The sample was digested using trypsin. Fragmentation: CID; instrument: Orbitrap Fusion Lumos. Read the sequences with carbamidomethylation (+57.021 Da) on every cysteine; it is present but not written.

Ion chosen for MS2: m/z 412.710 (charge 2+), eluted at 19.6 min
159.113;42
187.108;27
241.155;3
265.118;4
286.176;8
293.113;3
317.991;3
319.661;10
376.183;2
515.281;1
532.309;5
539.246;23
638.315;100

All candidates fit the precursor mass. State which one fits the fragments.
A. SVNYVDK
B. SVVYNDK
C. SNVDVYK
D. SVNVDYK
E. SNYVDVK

B, which is SVVYNDK.

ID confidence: fairly high
Assignments: a2 (159.113), b2 (187.108), b3 (286.176), y5^2+ (319.661), y3 (376.183), y4 (539.246), y5 (638.315)